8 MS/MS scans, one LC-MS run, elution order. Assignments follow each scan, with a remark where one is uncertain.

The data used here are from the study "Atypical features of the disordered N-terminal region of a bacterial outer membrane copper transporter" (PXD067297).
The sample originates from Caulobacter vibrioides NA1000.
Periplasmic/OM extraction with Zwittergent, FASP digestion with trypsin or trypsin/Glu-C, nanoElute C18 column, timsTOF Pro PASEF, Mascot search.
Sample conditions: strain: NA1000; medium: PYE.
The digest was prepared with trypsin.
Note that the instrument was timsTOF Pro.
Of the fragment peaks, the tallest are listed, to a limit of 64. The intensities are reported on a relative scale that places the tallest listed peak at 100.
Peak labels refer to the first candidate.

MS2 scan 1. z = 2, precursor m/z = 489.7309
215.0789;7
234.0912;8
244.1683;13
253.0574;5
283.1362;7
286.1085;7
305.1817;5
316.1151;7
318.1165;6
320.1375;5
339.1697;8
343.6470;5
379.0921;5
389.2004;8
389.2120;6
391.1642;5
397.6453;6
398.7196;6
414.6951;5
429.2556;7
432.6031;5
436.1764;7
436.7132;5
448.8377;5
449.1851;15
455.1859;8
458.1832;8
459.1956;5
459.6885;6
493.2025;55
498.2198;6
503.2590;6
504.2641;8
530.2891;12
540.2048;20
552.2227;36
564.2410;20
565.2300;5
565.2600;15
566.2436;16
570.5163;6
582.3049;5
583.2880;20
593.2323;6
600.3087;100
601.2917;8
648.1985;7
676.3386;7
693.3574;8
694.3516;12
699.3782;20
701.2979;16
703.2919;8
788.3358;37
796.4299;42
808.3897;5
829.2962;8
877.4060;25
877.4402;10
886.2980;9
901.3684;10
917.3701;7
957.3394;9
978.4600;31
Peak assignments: y2 (244.1683); b3 (286.1085); y5 (530.2891); y6-NH3 (676.3386); y6 (693.3574); y7 (808.3897); y8 (877.4060); precursor (978.4600)
Peptide call: TS(-18.01)DYTGQPK
Estimated confidence: 30%
Could also be: T(-18.01)SDYTGQPK [5%]
Same sequence; the site is what is uncertain.

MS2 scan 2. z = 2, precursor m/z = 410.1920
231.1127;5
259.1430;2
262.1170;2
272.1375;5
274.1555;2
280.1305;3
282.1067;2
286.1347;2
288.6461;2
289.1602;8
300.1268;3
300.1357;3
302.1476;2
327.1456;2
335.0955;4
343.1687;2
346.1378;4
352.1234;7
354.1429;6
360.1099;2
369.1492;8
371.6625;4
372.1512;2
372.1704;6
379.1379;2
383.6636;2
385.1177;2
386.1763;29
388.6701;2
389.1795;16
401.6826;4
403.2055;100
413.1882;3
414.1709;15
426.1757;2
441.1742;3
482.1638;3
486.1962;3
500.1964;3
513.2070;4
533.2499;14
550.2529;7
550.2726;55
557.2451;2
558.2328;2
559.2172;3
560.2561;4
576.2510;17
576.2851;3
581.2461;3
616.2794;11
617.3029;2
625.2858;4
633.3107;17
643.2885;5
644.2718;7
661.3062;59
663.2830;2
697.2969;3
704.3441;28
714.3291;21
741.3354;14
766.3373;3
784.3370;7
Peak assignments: int T(-18.01)F (231.1127); int FN (262.1170); y2-NH3 (272.1375); y2 (289.1602); int AT(-18.01)F (302.1476); y3-NH3 (386.1763); precursor-NH3++ (401.6826); y3 (403.2055); b5-H2O (513.2070); y4-NH3 (533.2499); y4 (550.2726); y5-NH3 (616.2794); y5 (633.3107); y6 (704.3441)
Peptide call: DAT(-18.01)FNNR
Estimated confidence: 90%
Modifications: dehydration on T3
Molecular formula: C34H50N12O12

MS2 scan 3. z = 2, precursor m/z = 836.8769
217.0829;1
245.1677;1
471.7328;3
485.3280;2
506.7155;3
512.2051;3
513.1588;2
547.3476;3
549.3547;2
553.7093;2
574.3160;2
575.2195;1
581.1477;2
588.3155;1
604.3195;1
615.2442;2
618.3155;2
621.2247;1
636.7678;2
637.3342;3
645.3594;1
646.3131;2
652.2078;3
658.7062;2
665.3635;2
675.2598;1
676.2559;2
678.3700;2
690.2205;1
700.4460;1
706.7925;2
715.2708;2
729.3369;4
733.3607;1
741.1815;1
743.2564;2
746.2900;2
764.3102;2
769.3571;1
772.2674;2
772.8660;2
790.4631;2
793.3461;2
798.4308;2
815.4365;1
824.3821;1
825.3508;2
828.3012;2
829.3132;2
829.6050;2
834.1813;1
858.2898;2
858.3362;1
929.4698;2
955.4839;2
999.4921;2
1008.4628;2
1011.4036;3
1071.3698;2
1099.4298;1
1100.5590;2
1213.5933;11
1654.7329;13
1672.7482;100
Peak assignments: b2 (217.0829); b6 (675.2598); b7 (746.2900); y7 (798.4308); b10 (1099.4298); y11 (1213.5933); precursor (1672.7482)
Peptide call: SEQN(+0.98)NTAEHSTGQLR
Estimated confidence: 25%
Could also be: SEQ(+0.98)NNTAEHSTGQLR [25%]
Same sequence; the site is what is uncertain.

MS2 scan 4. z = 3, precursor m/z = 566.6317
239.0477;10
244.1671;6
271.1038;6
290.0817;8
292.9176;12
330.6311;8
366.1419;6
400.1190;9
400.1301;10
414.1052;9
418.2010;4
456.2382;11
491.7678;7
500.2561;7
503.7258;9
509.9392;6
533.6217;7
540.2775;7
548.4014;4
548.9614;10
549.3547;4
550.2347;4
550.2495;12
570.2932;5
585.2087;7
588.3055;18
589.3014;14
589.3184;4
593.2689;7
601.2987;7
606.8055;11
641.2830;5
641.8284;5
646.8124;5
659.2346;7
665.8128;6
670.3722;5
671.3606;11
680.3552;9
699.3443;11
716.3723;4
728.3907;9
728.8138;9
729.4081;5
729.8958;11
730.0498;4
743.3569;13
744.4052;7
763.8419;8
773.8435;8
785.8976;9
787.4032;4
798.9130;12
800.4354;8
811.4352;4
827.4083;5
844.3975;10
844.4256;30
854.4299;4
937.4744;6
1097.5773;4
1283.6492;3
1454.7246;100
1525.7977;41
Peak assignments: none
Peptide call: no reliable match

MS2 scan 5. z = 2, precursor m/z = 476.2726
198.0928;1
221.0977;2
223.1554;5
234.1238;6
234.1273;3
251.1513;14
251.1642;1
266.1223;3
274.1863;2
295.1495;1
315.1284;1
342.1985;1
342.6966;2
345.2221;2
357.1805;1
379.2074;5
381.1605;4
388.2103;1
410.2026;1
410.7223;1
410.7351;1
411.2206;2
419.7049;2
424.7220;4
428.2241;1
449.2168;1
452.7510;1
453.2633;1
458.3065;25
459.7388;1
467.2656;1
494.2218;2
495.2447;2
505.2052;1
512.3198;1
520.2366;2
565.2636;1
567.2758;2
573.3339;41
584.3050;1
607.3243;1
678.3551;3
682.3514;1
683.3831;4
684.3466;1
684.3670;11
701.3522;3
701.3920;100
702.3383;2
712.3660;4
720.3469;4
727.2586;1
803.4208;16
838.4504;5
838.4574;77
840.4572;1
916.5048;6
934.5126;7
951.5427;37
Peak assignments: a2 (223.1554); b2 (251.1513); int HQ (266.1223); y2 (274.1863); y6-H2O++ (342.1985); y3 (345.2221); b3 (379.2074); y7-H2O++ (410.7223); y4 (458.3065); precursor-H2O++ (467.2656); y5 (573.3339); b5 (607.3243); b6 (678.3551); y6-H2O (683.3831); y6-NH3 (684.3670); y6 (701.3920); y7 (838.4504)
Peptide call: LHQDLAVR
Estimated confidence: 99%
Modifications: none
Molecular formula: C41H70N14O12
Specificity: one end was not made by the enzyme

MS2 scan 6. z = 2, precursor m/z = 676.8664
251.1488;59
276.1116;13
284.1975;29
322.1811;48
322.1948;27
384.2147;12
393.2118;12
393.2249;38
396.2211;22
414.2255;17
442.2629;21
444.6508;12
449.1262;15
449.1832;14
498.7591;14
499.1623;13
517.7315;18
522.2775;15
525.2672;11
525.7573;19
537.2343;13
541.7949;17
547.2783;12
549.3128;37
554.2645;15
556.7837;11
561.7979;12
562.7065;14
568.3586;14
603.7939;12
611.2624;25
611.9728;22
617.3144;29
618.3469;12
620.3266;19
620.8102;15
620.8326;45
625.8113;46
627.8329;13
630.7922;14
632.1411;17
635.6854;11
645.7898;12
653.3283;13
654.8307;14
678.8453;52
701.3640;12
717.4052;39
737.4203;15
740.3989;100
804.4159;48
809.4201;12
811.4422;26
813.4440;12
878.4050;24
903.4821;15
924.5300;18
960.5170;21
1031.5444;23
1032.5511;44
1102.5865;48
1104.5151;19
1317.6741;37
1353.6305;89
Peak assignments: b2 (251.1488); int VAI (284.1975); b3 (322.1811); b4 (393.2249); y5 (547.2783); b6 (549.3128); b7-H2O (618.3469); y13++ (620.3266); b8-H2O (717.4052); y8 (804.4159); y9 (903.4821); y10 (960.5170); y11 (1031.5444); y12 (1102.5865)
Peptide call: LHAAGVSVAIN(+0.98)GSR
Estimated confidence: 80%

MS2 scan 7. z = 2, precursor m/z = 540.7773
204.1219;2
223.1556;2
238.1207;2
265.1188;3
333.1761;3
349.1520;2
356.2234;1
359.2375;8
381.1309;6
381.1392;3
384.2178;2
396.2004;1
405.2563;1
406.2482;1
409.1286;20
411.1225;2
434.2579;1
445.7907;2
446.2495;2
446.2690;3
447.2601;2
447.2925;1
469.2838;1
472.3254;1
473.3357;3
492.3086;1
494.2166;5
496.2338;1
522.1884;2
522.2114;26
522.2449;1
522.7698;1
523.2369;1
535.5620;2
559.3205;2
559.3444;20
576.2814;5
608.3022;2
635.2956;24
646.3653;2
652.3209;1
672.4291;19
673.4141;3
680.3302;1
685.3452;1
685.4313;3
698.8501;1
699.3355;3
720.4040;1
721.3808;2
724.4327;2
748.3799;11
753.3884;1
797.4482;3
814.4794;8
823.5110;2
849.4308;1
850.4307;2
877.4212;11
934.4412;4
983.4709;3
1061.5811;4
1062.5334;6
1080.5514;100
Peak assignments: y3 (333.1761); a4 (381.1309); b4 (409.1286); a5 (494.2166); b5 (522.2114); y5 (559.3444); b6 (635.2956); y6 (672.4291); b7 (748.3799); a8 (849.4308); b8 (877.4212); b9 (934.4412); precursor (1080.5514)
Peptide call: C(+39.99)AGHLLLEGK
Estimated confidence: 75%

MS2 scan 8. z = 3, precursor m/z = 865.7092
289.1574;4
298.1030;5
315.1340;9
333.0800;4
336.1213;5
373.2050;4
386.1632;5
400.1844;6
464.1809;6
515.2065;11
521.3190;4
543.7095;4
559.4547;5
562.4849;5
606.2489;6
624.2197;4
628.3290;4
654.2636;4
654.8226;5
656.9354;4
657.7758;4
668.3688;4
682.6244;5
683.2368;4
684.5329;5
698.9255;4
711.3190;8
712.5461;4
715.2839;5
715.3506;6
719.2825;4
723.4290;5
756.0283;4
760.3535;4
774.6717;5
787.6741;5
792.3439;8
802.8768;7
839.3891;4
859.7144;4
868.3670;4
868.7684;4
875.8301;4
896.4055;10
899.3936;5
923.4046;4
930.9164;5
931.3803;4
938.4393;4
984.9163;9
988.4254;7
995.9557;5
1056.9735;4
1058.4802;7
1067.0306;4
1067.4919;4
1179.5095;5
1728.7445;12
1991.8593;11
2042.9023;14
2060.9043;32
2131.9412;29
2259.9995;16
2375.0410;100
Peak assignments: y3 (336.1213); int AAQD (386.1632); b4 (400.1844); y4 (464.1809); y6 (606.2489); precursor-H2O+++ (859.7144); y16-H2O++ (868.3670); b17++ (930.9164); y18++ (984.9163); b22-NH3++ (1179.5095); b19-H2O (2042.9023); b19 (2060.9043); b20 (2131.9412); b21 (2259.9995); b22 (2375.0410)
Peptide call: GENVINSQFEEDRAAEAEAAQDMA
Estimated confidence: 70%